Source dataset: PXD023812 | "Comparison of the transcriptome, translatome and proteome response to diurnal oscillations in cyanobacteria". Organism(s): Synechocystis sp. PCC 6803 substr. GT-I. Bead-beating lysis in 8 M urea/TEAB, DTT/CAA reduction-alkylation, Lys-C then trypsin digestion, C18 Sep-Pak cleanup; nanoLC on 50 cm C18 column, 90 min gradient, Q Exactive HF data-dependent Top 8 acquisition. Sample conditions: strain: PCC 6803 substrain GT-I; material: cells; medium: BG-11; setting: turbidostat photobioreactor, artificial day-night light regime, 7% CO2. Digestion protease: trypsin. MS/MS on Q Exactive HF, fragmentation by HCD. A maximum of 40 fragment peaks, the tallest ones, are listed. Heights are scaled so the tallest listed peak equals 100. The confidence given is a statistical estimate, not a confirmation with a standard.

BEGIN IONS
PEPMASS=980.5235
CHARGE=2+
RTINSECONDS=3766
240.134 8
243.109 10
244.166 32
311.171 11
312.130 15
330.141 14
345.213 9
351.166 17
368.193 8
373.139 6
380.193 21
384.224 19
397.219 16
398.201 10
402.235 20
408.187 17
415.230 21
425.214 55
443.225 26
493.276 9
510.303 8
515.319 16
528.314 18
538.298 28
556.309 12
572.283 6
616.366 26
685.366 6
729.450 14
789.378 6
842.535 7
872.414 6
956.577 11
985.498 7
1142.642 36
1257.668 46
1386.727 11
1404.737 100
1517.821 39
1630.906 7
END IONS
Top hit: GGAGSLIFDGENLLTIGTPK (99%)
PTMs: none
Precursor error: +0.6 ppm
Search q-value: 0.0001
Source protein: Uncharacterized sugar kinase slr0537 (slr0537, Q55480)
Taxon: Synechocystis sp.
Neutral mass: 1959.032 Da
Assignments:
y2 +PK	244.166
y3 +T	345.213
y4 +G	402.235
y5 +I	515.319
y6 +T	616.366
y7 +L	729.450
y8 +L	842.535
y9 +N	956.577
y11 +GE	1142.642
y12 +D	1257.668
y13 +F	1404.737
y14 +I	1517.821
y15 +L	1630.906
b4	243.109
b5 +S	330.141
b6 +L	443.225
b7 +I	556.309
y4-H2O	384.224
y13-H2O	1386.727
b5-H2O	312.130
b6-H2O	425.214
b7-H2O	538.298
b8-H2O	685.366
a6	415.230
a7	528.314